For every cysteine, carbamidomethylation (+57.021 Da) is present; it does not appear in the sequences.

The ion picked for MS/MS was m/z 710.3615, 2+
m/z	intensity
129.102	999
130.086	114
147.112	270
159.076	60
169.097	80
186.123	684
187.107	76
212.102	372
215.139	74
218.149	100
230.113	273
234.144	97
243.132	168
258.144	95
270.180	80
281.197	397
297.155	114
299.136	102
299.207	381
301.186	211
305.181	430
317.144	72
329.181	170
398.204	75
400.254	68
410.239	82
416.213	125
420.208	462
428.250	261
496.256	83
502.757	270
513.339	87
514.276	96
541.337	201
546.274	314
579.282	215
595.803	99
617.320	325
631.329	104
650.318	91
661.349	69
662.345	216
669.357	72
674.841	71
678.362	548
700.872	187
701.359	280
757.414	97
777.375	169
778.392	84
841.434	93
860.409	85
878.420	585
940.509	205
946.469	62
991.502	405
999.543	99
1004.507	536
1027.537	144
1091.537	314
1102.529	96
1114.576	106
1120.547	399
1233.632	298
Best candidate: ASAVSPEKAPM[+15.9949]TSK, very strong, 99%
Mods: oxidation on M11 | Theoretical neutral mass: 1418.7075 Da | Precursor mass error: +0.6 ppm | From protein: Treacle protein (Tcof1, O08784) | Position in protein: 1212-1225 | Residues the ladder does not order: P6-K8, P10-T12
Fragment annotation: 129.102 y1-H2O | 678.362 parent-CH4SO++ | 1004.507 y9 | 212.102 b3-H2O | 546.274 y10++ | 1091.537 y10 | 701.359 parent-H2O++ | 230.113 b3 | 502.757 y9++ | 147.112 y1 | 579.282 y5 | 301.186 a4 | 940.509 y9-CH4SO | 329.181 b4 | 1027.537 y10-CH4SO | 416.213 b5 | 130.086 y1-NH3 | 631.329 y12++ | 595.803 y11++ | 234.144 y2 | 514.276 y10-CH4SO++ | 258.144 internal SAV | 841.434 b9 | 650.318 y6 | 398.204 b5-H2O | 674.841 y13++ | 159.076 b2

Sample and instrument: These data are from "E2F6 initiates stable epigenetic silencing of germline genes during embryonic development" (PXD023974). The sample analysed here came from Mus musculus. Conditions of this sample: strain: E14TG2a embryonic stem cells; material: nuclear extract; genotype: 3xHA-E2F6 expressing; treatment: anti-HA immunoprecipitation. The peptides were measured on Q Exactive Plus.